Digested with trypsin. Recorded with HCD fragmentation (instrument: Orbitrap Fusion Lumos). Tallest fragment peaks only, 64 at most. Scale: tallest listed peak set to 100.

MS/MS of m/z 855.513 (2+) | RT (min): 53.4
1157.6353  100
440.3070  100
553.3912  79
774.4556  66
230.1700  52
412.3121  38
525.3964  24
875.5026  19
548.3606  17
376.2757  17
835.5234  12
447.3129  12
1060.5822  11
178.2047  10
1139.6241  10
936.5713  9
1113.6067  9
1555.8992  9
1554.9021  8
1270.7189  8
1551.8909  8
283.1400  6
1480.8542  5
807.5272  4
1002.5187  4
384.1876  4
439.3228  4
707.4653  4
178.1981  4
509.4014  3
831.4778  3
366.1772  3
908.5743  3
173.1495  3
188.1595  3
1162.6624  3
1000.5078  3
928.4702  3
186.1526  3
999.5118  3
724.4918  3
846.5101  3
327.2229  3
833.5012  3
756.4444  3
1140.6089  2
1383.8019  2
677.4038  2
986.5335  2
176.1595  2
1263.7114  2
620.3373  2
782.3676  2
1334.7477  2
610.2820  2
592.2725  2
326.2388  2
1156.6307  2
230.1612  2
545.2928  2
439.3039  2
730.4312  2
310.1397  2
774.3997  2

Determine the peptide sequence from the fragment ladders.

The 2+ precursor at m/z 855.513 corresponds to a neutral mass of 1709.011 Da.

For the y series, read from the C-terminus and start from water plus a proton (19.018):
y1 376.2757: +357.2579 = K(+229.16)
y2 447.3129: +71.0372 = A
y3 548.3606: +101.0477 = T
y4 677.4038: +129.0432 = E
y5 774.4556: +97.0518 = P
y6 875.5026: +101.0470 = T
y8 1060.5822: +185.0796 = perhaps A + N, or G + Q (order unknown)
y9 1157.6353: +97.0531 = P
y10 1270.7189: +113.0836 = L/I
y11 1383.8019: +113.0830 = L/I
MH+ - last y ion: 326.22 = P with the terminal +229.16

b ladder as read from the N-terminus, with a proton (1.007) as the base:
b1 327.2229: +326.2156 = P with the terminal +229.16
b2 440.3070: +113.0841 = L/I
b3 553.3912: +113.0842 = L/I
b5 707.4653: +154.0741 = perhaps G + P (order unknown)
b6 835.5234: +128.0581 = Q
b7 936.5713: +101.0479 = T
b9 1162.6624: +226.0911 = perhaps E + P (order unknown)
b10 1263.7114: +101.0490 = T
b11 1334.7477: +71.0363 = A
Gap from the last b ion to MH+ - H2O: 357.26 = K(+229.16)

From b 707.4653, y 1060.5822 and the neutral mass: 57.02 = G

Matched peptide: (tmt)-PLLPGQTPETAK(tmt). Calculated mass: 1709.013 Da. Telling L from I takes more than these masses.

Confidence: 99%
Peak annotations:
  230.17 tag ion
  283.14 PGQ internal
  327.22 b1
  376.28 y1
  384.19 PGQT internal
  412.31 a2
  440.31 b2
  447.31 y2
  525.40 a3
  548.36 y3
  553.39 b3
  610.28 PGQTPE internal
  677.40 y4
  707.47 b5
  756.44 y5-H2O
  774.46 y5
  807.53 a6
  835.52 b6
  846.51 precursor-H2O^2+
  875.50 y6
  908.57 a7
  936.57 b7
  986.53 y7-NH3
  1060.58 y8
  1139.62 y9-H2O
  1140.61 y9-NH3
  1157.64 y9
  1162.66 b9
  1263.71 b10
  1270.72 y10
  1334.75 b11
  1383.80 y11